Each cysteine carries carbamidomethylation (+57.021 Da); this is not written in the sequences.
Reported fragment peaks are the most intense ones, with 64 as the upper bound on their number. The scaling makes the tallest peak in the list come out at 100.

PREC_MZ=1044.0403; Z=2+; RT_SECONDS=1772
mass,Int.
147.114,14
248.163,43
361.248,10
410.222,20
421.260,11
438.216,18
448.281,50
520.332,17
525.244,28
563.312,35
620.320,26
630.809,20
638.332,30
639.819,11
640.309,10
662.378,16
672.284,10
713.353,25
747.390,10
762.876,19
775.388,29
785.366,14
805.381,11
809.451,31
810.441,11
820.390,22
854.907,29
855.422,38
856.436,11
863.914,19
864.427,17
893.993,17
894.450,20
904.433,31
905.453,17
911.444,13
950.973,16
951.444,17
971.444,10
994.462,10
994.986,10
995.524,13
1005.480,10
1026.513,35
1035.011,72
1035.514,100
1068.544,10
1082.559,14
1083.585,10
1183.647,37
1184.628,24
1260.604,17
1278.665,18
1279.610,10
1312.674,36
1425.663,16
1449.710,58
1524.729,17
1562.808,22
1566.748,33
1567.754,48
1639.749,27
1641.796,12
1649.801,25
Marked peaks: 147.11 [y1] | 248.16 [y2] | 361.25 [y3] | 438.22 [b4] | 448.28 [y4] | 525.24 [b5] | 563.31 [y5] | 620.32 [b6-H2O] | 630.81 [b12-H2O++] | 638.33 [b6] | 639.82 [b12++] | 662.38 [y6] | 713.35 [b13++] | 747.39 [a7] | 762.88 [b14++] | 775.39 [b7] | 809.45 [y7] | 820.39 [b15++] | 854.91 [b16-H2O++] | 863.91 [b16++] | 904.43 [b8] | 911.44 [b17-H2O++] | 950.97 [y17++] | 995.52 [y9] | 1005.48 [b9] | 1035.01 [p-H2O++] | 1035.51 [p-NH3++] | 1082.56 [y10] | 1183.65 [y11] | 1260.60 [b12-H2O] | 1312.67 [y12] | 1425.66 [b13] | 1449.71 [y13] | 1524.73 [b14] | 1562.81 [y14] | 1639.75 [b15]
Matches:
- VSNHSLHETSSVFVDSLTK - 99%
PTMs: none
Calculated monoisotopic mass: 2086.0331 Da
Source protein: Filamin-A (FLNA, P21333)
Position in protein: 2522-2540
Peptide ends: one end was not made by the enzyme
Order taken from the database: V1-S2, N3-H4, S11-V12

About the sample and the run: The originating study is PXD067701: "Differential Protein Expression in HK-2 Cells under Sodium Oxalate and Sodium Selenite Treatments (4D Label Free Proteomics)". Species of origin: Homo sapiens. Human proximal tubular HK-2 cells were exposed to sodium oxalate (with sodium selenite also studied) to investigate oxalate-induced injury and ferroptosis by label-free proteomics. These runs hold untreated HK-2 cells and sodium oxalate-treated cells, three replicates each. Sample details: strain: HK-2; material: cells. Cleavage enzyme: trypsin. Mass spectrometer: Q Exactive. Fragmentation method: HCD.